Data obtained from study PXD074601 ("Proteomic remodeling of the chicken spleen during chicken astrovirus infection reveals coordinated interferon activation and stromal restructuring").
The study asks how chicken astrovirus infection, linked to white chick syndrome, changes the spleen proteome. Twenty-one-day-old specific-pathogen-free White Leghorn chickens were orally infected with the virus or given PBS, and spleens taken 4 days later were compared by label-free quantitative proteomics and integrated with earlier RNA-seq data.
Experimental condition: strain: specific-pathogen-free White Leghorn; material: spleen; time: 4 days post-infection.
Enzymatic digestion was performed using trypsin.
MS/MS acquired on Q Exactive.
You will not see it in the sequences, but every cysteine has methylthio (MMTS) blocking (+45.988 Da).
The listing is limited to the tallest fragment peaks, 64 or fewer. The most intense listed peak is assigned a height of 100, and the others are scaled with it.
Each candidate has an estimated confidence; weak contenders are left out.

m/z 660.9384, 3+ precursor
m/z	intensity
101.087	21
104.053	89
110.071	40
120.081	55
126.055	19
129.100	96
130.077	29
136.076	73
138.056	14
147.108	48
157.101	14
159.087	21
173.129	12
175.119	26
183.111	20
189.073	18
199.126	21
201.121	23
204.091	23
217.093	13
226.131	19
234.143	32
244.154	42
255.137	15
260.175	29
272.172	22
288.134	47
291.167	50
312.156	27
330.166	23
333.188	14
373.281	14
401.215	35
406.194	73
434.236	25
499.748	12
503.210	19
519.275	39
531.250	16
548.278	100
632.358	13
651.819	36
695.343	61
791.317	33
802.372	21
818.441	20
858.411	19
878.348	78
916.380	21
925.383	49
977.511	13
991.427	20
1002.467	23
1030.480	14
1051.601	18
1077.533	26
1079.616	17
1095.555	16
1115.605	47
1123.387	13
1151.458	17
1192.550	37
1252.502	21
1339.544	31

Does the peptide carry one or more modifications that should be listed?
No reportable modification.

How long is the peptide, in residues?
Residues: 19.

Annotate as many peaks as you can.
175.119  y1 +R
333.188  y3 +GT
434.236  y4 +T
548.278  y5 +N
695.343  y6 +F
858.411  y7 +Y
1002.467  y9 +GS
1151.458  y10 +C
1252.502  y11 +T
1339.544  y12 +S
925.383  y18^2
1123.387  b12
531.250  y5-NH3
916.380  y18-H2O^2
104.053  immonium M
110.071  immonium H
120.081  immonium F
136.076  immonium Y

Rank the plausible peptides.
{"MGGTGTHSTCGSYFNTGTR": 0.99}

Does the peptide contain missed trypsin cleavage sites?
The peptide contains none.